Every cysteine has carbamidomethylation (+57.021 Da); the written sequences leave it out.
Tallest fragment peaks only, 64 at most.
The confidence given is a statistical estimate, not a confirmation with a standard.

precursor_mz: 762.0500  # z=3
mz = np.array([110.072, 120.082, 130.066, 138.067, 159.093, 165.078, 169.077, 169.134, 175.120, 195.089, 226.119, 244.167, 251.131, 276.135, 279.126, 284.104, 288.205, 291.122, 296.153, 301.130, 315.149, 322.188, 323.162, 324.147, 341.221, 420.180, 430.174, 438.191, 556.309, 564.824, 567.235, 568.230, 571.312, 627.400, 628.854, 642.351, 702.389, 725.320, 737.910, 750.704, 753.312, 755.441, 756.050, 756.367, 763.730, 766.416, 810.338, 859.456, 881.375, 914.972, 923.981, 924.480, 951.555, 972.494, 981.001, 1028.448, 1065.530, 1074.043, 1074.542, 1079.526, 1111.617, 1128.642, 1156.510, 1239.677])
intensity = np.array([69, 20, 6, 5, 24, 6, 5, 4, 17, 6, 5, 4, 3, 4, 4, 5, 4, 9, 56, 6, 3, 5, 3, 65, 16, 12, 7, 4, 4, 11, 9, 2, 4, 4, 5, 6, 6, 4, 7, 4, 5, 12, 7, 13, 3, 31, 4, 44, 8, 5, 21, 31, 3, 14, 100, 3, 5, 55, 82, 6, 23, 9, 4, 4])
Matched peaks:
110.072 → Imm-H
120.082 → Imm-F
159.093 → Imm-W
226.119 → int QP
276.135 → int FQ
288.205 → y2
296.153 → a2
301.130 → int WN
315.149 → int WGA
324.147 → b2
420.180 → b3-H2O
430.174 → int WNE
438.191 → b3
556.309 → y9-NH3^2
564.824 → y9^2
567.235 → b4
627.400 → y5-NH3
628.854 → y10^2
702.389 → y11^2
725.320 → a5
737.910 → y12^2
753.312 → b5
756.050 → precursor-H2O^3
756.367 → precursor-NH3^3
766.416 → y13^2
810.338 → b6
859.456 → y14^2
881.375 → b7
914.972 → y15-H2O^2
923.981 → y15^2
924.480 → y15^2 isotope
972.494 → y16-NH3^2
981.001 → y16^2
1028.448 → b8
1065.530 → y17-NH3^2
1074.043 → y17^2
1074.542 → y17^2 isotope
1111.617 → y9-NH3
1128.642 → y9
1156.510 → b9
1239.677 → y10-NH3
Suggested sequence: HWNEWGAFQPQMQSLRRL (confidence 99%)
Theoretical neutral mass: 2283.1120 Da | Mass error: +7.1 ppm | Share of listed intensity explained: 85% | Bonds covered: 10 of 17 | Organism: Homo sapiens

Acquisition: The material is from Homo sapiens. The spectra were recorded with HCD fragmentation.